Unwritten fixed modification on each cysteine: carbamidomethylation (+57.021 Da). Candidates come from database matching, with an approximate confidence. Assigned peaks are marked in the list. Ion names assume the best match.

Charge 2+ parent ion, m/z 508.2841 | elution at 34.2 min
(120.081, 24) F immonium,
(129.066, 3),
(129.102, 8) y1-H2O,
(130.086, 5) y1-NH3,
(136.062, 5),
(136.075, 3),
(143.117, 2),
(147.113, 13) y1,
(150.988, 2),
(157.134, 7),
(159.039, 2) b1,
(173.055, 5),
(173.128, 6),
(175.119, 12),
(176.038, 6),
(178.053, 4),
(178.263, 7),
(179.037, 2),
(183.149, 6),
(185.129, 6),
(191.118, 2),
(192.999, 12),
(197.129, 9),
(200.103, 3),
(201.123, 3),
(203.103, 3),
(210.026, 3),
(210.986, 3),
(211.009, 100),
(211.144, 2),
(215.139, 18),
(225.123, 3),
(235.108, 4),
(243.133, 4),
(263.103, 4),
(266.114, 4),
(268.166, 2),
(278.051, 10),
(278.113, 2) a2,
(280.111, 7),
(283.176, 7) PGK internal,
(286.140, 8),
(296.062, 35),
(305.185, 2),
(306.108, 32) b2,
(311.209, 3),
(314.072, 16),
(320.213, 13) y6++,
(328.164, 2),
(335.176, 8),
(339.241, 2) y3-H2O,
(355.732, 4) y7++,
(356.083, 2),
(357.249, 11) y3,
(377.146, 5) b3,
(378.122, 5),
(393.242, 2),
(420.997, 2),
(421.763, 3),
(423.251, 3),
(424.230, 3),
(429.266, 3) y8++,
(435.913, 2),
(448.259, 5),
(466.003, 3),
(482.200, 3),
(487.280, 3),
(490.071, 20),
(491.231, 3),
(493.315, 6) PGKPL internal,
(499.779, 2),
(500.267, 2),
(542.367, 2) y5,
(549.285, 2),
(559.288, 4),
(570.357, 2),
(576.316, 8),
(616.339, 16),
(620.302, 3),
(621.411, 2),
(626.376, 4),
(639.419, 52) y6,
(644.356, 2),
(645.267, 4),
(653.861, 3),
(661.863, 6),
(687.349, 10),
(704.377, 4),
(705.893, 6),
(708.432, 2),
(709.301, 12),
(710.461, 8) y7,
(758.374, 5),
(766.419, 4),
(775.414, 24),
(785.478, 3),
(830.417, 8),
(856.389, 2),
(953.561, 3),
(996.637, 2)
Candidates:
#1 [Carbamyl]-DFAPGKPLK [likely, 80%]

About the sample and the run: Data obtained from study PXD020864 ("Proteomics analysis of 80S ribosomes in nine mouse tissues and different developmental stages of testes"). In terms of species, the sample is from Mus musculus. The protease here was trypsin. Instrument: Orbitrap Fusion Lumos (fragmentation by HCD).